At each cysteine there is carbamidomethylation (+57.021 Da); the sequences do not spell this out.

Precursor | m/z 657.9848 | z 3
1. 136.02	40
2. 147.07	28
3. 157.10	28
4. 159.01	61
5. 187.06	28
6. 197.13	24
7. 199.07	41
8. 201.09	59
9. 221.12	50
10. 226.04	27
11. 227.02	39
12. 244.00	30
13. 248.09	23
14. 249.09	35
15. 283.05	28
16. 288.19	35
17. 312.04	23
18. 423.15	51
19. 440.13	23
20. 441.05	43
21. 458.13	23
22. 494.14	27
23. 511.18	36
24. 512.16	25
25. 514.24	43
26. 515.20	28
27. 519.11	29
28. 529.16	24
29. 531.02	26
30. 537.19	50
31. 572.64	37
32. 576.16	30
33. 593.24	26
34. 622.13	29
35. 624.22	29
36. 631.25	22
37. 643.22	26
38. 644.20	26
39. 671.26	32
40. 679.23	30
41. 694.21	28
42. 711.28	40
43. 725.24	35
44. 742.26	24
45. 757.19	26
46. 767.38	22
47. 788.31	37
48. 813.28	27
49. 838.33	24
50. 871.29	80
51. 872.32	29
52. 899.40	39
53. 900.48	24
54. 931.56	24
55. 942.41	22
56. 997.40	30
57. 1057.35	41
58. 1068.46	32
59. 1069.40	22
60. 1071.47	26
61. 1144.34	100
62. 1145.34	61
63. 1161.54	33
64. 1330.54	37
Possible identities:
  QDITAISVSWNNEHETK (confidence 0.99)
Molecular formula: C84H130N24O31
Share of listed intensity explained: 41%
Cleavages seen: 12 of 16
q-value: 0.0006
Observed mass: 1970.933 Da
Order not shown by the fragments: Q1-D2, I3-T4, A5-I6, H14-E15
Marked peaks:
1. 136.02	40 "unassigned"
2. 147.07	28 "y1+"
3. 157.10	28 "unassigned"
4. 159.01	61 "W immonium"
5. 187.06	28 "unassigned"
6. 197.13	24 "unassigned"
7. 199.07	41 "unassigned"
8. 201.09	59 "unassigned"
9. 221.12	50 "unassigned"
10. 226.04	27 "b2-H2O+"
11. 227.02	39 "b2-NH3+"
12. 244.00	30 "b2+"
13. 248.09	23 "y2+"
14. 249.09	35 "unassigned"
15. 283.05	28 "unassigned"
16. 288.19	35 "unassigned"
17. 312.04	23 "unassigned"
18. 423.15	51 "unassigned"
19. 440.13	23 "b4-H2O+"
20. 441.05	43 "unassigned"
21. 458.13	23 "b4+"
22. 494.14	27 "unassigned"
23. 511.18	36 "b5-H2O+"
24. 512.16	25 "unassigned"
25. 514.24	43 "y4+"
26. 515.20	28 "unassigned"
27. 519.11	29 "unassigned"
28. 529.16	24 "b5+ or y8++"
29. 531.02	26 "unassigned"
30. 537.19	50 "unassigned"
31. 572.64	37 "y9++"
32. 576.16	30 "unassigned"
33. 593.24	26 "unassigned"
34. 622.13	29 "y10++"
35. 624.22	29 "b6-H2O+"
36. 631.25	22 "unassigned"
37. 643.22	26 "y5+"
38. 644.20	26 "unassigned"
39. 671.26	32 "unassigned"
40. 679.23	30 "unassigned"
41. 694.21	28 "unassigned"
42. 711.28	40 "b7-H2O+"
43. 725.24	35 "unassigned"
44. 742.26	24 "unassigned"
45. 757.19	26 "y6+"
46. 767.38	22 "unassigned"
47. 788.31	37 "unassigned"
48. 813.28	27 "unassigned"
49. 838.33	24 "unassigned"
50. 871.29	80 "y7+"
51. 872.32	29 "y7+ 13C"
52. 899.40	39 "unassigned"
53. 900.48	24 "unassigned"
54. 931.56	24 "unassigned"
55. 942.41	22 "unassigned"
56. 997.40	30 "unassigned"
57. 1057.35	41 "y8+"
58. 1068.46	32 "unassigned"
59. 1069.40	22 "unassigned"
60. 1071.47	26 "unassigned"
61. 1144.34	100 "y9+"
62. 1145.34	61 "y9+ 13C"
63. 1161.54	33 "unassigned"
64. 1330.54	37 "y11+"

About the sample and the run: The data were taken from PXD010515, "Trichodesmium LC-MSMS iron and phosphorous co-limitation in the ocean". The sample material stems from Trichodesmium erythraeum IMS101. Recorded for this sample: strain: IMS101. Proteins were subjected to digestion with trypsin. Analysis was carried out on Orbitrap Fusion. Low-resolution MS/MS; allow 0.5 m/z on fragment masses.